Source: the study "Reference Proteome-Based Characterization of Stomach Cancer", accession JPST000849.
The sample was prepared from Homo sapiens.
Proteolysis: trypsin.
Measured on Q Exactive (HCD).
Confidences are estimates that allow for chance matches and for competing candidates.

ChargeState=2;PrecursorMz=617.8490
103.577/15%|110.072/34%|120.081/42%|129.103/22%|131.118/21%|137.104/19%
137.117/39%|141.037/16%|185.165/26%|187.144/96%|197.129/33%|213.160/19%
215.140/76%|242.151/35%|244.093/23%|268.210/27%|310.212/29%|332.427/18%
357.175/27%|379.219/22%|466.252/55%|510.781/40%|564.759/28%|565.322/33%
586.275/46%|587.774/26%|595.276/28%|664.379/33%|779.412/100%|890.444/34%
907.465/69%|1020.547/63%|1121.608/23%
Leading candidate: ITLQDVVSHSK(+8)
Probability correct: 99%
Also possible: nothing close
Molecular formula: C47[13C]6H91N13[15N]2O18 | Precursor mass error: +2.1 ppm | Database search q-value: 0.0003 | Neutral mass: 1233.683 Da
Assignments: H immonium at 110.072, y1-18 at 137.117, a2 at 187.144, b2-18 at 197.129, b2 at 215.140, int LQ at 242.151, int QD at 244.093, b3-18 at 310.212, int LQD at 357.175, y3 at 379.219, y4 at 466.252, y9^2+ at 510.781, y5 at 565.322, y6 at 664.379, y7 at 779.412, y8-17 at 890.444, y8 at 907.465, y9 at 1020.547, y10 at 1121.608